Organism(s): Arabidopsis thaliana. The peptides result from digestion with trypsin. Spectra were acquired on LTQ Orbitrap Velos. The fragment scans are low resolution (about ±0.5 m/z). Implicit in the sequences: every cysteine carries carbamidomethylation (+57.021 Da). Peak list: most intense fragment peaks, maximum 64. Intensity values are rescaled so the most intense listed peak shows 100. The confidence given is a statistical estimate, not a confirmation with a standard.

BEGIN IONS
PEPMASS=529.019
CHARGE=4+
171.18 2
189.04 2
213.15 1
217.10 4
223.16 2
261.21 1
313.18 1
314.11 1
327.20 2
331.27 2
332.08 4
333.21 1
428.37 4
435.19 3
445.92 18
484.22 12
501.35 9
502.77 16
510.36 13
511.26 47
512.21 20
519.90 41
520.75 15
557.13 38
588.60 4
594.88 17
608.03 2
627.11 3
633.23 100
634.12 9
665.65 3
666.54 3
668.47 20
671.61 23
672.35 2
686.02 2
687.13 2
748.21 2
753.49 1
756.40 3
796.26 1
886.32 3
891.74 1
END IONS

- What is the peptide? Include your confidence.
  TDDLYSDKLSGYIPVDRR
Estimated confidence: 0.99

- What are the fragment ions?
  b2 = 217.10, y2 = 331.27, b3 = 332.08, y13+++ = 502.77, y14+++ = 557.13, y15+++ = 594.88, y16+++ = 633.23, y17+++ or b12-NH3++ = 671.61

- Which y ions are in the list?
  y2, y13, y14, y15 and y16.

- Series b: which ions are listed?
  b2 and b3.

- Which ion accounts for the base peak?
  What appears at m/z 633.23 is y16+++, namely the last 16 residues (DLYSDKLSGYIPVDRR), charge 3+.

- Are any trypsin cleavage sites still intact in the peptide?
  Missed after K8 and R17; count 2.